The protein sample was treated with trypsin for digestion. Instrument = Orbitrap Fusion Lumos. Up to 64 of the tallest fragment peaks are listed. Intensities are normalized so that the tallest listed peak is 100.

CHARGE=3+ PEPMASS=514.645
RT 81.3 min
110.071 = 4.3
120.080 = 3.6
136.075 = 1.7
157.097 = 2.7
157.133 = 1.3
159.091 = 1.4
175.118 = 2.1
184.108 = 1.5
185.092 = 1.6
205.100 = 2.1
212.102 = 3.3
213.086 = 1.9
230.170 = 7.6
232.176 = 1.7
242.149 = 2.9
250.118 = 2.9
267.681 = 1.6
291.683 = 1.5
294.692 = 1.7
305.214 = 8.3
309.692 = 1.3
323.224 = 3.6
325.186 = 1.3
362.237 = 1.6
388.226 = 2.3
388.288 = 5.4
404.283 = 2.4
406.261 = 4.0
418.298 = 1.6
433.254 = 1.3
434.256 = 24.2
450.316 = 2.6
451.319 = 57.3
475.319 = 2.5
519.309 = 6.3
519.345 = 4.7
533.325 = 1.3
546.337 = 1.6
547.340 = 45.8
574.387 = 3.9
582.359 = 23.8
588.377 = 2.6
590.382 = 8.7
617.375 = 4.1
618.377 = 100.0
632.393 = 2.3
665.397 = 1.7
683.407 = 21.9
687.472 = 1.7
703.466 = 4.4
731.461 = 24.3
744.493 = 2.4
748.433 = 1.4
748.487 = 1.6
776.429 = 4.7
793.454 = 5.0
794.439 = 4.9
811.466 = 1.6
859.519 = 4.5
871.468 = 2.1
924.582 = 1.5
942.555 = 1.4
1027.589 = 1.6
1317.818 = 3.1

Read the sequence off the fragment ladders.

A neutral mass of 1540.913 Da follows from the precursor at m/z 514.645 with charge 3+.

Stepping through the y ions from the C-terminus, beginning from water plus a proton (19.018):
y1 451.319: +432.301 = K(+304.21)
y2 582.359: +131.040 = M
y3 683.407: +101.048 = T
y4 811.466: +128.059 = Q
Whole peptide (MH+) minus the last y ion: 730.45 = a stretch that the mass alone does not identify

Start at 1.007 (a proton) and follow the b series from the N-terminus:
b1 434.256: +433.249 = E with the terminal +304.21
b2 547.340: +113.084 = L/I
b3 618.377: +71.037 = A
b4 731.461: +113.084 = L/I
b5 859.519: +128.058 = Q
From the last b ion to the whole peptide (MH+ - H2O): 664.39 = a stretch that the mass alone does not identify

Peptide match [TMTpro]-ELALQTMK[TMTpro]; calc. mass 1540.914 Da. The ladders do not distinguish L from I.

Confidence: 0.99
Labelled peaks:
internal LQ: 242.149
y(2)^2: 291.683
intact tag: 305.214
a(1): 406.261
b(1): 434.256
y(1): 451.319
a(2): 519.345
b(2): 547.340
y(2): 582.359
a(3): 590.382
b(3): 618.377
y(3)-H2O: 665.397
y(3): 683.407
a(4): 703.466
b(4): 731.461
y(4)-H2O: 793.454
y(4)-NH3: 794.439
y(4): 811.466
b(5): 859.519
b(6)-H2O: 942.555